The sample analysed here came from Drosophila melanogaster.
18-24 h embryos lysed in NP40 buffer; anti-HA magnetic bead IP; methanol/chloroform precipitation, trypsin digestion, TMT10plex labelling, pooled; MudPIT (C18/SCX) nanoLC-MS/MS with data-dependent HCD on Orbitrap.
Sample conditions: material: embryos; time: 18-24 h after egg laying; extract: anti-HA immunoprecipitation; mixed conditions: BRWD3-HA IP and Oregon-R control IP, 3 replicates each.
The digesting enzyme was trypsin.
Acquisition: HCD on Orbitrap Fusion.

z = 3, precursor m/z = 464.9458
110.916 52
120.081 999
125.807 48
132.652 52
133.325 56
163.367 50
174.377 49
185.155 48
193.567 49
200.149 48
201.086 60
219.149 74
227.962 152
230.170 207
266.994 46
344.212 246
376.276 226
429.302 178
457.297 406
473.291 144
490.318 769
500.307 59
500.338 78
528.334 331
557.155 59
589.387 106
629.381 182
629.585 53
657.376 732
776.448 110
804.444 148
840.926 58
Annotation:
- 120.081: immonium F
- 201.086: int. AE
- 230.170: tag ion
- 344.212: b1
- 376.276: y1
- 429.302: a2
- 457.297: b2
- 473.291: y2-NH3
- 490.318: y2
- 500.338: a3
- 528.334: b3
- 589.387: y3
- 629.381: a4
- 657.376: b4
- 776.448: a5
- 804.444: b5
Best hit: [+229.1629]-NIAEFVNK[+229.1629]
ID confidence: very high
Mods: a TMT 6/10/11-plex tag on the N-terminus and a TMT 6/10/11-plex tag on K8
Elemental formula: C58[13C]8H107N13[15N]2O17
Monoisotopic mass: 1391.8178 Da
Precursor mass error: -1.6 ppm
Share of listed intensity explained: 84%
Cleavages seen: 7 of 7
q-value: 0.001